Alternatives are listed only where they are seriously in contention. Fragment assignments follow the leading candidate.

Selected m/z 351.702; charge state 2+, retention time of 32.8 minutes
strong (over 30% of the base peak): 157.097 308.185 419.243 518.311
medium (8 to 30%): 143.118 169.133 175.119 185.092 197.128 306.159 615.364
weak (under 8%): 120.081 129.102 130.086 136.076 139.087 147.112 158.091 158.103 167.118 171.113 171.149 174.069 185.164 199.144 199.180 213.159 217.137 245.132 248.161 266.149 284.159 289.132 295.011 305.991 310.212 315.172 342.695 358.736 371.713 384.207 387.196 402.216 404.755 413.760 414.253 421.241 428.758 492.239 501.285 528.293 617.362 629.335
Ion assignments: {"175.119": "y1 +R", "306.159": "y2 +M", "419.243": "y3 +L", "518.311": "y4 +V", "615.364": "y5 +P", "308.185": "y5^2", "185.092": "b2 +SP", "284.159": "b3 +V", "158.091": "y1-17", "289.132": "y2-17", "402.216": "y3-17", "501.285": "y4-17", "266.149": "b3-18", "157.097": "a2", "342.695": "p-18^2", "169.133": "int(PV-28)", "185.164": "int(VL-28)", "197.128": "int(PV)", "213.159": "int(VL)", "217.137": "int(LM-28)", "245.132": "int(LM)", "310.212": "int(PVL)"}
ID: SPVLMR (prob. 99%)
Elemental formula: C30H55N9O8S | Share of listed intensity explained: 83% | Residues the ladder does not order: none

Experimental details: The sample was obtained from Homo sapiens. Tandem mass spectra were obtained by HCD.